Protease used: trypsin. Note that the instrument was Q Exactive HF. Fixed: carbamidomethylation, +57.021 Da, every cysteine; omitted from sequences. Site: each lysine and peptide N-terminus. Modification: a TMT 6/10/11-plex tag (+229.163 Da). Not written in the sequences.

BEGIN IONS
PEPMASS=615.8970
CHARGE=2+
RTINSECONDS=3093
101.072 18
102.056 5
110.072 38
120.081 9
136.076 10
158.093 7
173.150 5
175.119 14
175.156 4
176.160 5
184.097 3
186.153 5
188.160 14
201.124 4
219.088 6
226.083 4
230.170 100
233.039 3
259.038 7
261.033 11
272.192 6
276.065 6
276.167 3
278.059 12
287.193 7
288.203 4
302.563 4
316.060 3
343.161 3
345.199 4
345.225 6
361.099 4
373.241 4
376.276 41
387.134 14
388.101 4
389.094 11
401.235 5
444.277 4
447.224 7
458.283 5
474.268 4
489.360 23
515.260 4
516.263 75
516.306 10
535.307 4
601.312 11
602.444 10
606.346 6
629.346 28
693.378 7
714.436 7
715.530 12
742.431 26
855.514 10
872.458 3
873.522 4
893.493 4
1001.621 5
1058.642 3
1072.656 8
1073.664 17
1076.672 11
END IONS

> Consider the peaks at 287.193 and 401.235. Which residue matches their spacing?
The peaks are 114.042 apart, matching asparagine (N) with residue mass 114.043.

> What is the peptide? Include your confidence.
- GNDLLLK (confidence 0.99)

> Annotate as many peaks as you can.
{"230.17": "whole tag", "287.19": "b1", "343.16": "int(NDL)", "373.24": "a2", "376.28": "y1", "401.24": "b2", "489.36": "y2", "516.26": "b3", "602.44": "y3", "629.35": "b4", "714.44": "a5", "715.53": "y4", "742.43": "b5", "855.51": "b6"}

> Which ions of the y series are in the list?
y1, y2, y3 and y4.

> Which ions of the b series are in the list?
b1, b2, b3, b4, b5 and b6.